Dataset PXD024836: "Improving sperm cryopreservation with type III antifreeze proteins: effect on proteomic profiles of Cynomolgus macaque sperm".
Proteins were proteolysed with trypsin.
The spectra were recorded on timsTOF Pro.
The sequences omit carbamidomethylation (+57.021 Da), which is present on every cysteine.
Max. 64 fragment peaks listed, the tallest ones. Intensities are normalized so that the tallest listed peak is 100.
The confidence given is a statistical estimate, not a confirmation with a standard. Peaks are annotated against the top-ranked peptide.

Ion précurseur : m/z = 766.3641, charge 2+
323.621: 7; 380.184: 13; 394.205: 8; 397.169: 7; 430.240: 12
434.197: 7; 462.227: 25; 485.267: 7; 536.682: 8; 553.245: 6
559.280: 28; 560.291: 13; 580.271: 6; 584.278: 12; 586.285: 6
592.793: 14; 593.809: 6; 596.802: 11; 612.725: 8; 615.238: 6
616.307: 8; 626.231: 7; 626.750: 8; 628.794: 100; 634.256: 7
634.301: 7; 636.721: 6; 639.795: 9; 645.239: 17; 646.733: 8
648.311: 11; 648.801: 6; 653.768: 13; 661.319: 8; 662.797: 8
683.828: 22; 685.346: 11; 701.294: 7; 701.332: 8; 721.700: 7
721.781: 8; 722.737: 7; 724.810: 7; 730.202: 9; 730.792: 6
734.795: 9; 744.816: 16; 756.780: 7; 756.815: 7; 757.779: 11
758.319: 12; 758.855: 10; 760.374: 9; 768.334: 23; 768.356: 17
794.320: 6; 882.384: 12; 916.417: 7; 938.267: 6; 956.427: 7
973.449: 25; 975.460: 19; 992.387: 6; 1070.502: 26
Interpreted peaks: y4 462.227, y5 +P 559.280, y6 +G 616.307, b4 485.267, b6 +SE 701.332, b8 +SQ 916.417, b9 +G 973.449, b10 +P 1070.502, b11(2+) +P 584.278, b12(2+) +Q 648.311, b13(2+) +A 683.828, b9-NH3 956.427, b12-NH3(2+) 639.795, int. PPQA 394.205
Interpretation: KLDQSESQGPPQAF, probability 0.99
Formula: C66H102N18O24; Monoisotopic mass: 1530.7314 Da; Mass error: -11.6 ppm; Share of listed intensity explained: 27%; Bonds covered: 8 of 13; Neutral mass: 1530.714 Da; Specificity: one end was not made by the enzyme; Order taken from the database: K1-Q4, S5-E6, S7-Q8